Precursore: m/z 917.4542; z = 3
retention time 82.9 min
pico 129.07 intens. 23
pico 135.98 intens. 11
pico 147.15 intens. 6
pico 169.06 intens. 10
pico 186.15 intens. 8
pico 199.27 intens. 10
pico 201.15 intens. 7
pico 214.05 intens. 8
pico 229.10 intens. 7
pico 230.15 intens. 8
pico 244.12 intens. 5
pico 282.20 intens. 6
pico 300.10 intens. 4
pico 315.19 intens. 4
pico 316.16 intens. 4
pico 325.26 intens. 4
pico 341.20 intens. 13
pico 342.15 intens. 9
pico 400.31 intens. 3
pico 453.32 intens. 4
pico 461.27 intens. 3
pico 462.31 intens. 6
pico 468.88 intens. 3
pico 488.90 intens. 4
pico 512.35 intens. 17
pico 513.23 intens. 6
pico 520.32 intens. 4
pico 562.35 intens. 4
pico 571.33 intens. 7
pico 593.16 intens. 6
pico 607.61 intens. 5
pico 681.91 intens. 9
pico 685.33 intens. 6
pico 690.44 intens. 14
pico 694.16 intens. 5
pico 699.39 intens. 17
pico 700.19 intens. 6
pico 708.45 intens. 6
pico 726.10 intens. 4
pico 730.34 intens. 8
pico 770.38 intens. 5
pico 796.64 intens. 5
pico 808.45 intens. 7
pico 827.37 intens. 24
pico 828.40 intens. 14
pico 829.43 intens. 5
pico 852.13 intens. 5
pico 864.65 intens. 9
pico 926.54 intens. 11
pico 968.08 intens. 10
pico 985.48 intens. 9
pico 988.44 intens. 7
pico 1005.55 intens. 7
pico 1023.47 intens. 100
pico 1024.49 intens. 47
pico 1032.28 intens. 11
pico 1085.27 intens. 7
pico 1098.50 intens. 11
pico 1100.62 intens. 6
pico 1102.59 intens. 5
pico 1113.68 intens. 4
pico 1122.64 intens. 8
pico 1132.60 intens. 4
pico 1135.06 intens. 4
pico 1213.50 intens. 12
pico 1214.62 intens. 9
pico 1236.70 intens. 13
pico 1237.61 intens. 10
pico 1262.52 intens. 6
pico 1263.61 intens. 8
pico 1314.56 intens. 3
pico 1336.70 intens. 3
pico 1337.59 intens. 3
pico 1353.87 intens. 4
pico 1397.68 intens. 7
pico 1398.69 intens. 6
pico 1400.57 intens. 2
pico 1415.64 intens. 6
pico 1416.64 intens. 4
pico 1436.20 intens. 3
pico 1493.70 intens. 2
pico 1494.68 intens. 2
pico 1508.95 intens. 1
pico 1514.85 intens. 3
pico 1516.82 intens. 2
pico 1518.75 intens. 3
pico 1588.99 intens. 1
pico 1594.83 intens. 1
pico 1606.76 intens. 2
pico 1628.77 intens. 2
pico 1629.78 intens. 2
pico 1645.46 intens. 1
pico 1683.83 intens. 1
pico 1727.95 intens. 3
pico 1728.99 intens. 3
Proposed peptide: KYGLMDNYLDTTVNVPVGAQGGYFK
Conf.: 99%
Alternative assignments: none found
Mods: none; Error: -0.5 ppm; Intensity explained: 57%; Observed mass: 2749.341 Da; Residues the ladder does not order: K1-L4, M5-Y8, Y23-F24
Marked peaks: y1 147.15; y3 2+ 229.10; y5 571.33; y6 699.39; y7 770.38; y8 827.37; y9 926.54; y10 1023.47; y10 2+ 512.35; y11 1122.64; y12 1236.70; b4 462.31; b8 985.48; b9 1098.50; b10 1213.50; b11 1314.56; b12 1415.64; b13 1514.85; b14 1628.77; b15 1727.95; b15 2+ 864.65; y1-H2O 129.07; y10-H2O 1005.55; b12-H2O 1397.68; Y immonium 135.98; y6 isotope 700.19; y8 isotope 828.40; y10 isotope 1024.49; b10 isotope 1214.62; y12 isotope 1237.61; b12-H2O isotope 1398.69; b12 isotope 1416.64; b14 isotope 1629.78; b15 isotope 1728.99

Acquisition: Source species: Xenopus laevis. Recorded for this sample: material: egg extract; extract: biotinylated H3.3 N-terminal tail peptide pull-down, streptavidin beads. Cleaved with trypsin. Which instrument and fragmentation? Orbitrap Fusion and HCD. Fragment masses are of low resolution, good to about 0.5 m/z.